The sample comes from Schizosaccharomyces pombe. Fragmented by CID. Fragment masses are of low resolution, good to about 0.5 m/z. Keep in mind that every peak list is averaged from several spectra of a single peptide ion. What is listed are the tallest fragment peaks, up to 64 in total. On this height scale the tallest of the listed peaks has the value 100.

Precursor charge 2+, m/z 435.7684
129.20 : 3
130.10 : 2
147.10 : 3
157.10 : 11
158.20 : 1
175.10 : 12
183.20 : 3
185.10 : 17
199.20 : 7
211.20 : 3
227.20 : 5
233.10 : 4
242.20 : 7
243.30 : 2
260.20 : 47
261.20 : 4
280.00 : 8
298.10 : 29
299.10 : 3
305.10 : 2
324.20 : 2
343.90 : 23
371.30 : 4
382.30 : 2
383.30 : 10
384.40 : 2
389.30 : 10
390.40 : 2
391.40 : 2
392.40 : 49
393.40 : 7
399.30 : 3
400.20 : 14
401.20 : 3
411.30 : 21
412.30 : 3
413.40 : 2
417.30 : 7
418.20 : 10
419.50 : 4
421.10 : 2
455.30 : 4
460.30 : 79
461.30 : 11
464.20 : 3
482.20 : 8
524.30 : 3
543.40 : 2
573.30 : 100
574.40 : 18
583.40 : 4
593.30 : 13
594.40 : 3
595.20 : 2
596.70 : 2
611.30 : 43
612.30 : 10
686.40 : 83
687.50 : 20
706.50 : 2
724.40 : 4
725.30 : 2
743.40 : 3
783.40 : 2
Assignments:
147.10 y1 +K
260.20 y2 +L
389.30 y3 +E
460.30 y4 +A
573.30 y5 +I
686.40 y6 +I
343.90 y6++
783.40 y7 +P
392.40 y7++
185.10 b2 +SP
298.10 b3 +I
411.30 b4 +I
482.20 b5 +A
611.30 b6 +E
724.40 b7 +L
242.20 y2-H2O
371.30 y3-H2O
280.00 b3-H2O
464.20 b5-H2O
593.30 b6-H2O
157.10 a2
383.30 y7-H2O++ or a4
390.40 y3 iso1
412.30 b4 iso1
461.30 y4 iso1
574.40 y5 iso1
594.40 b6-H2O iso1
612.30 b6 iso1
687.50 y6 iso1
725.30 b7 iso1
Match: SPIIAELK
Reliability: 0.99
PTMs: none | Chemical formula: C40H71N9O12 | Calculated monoisotopic mass: 869.5222 Da | Matched intensity: 83% | Protein: Heat shock protein 90 homolog (swo1, P41887) | Residues: 615-622 | Protein's organism: Schizosaccharomyces pombe | Order taken from the database: none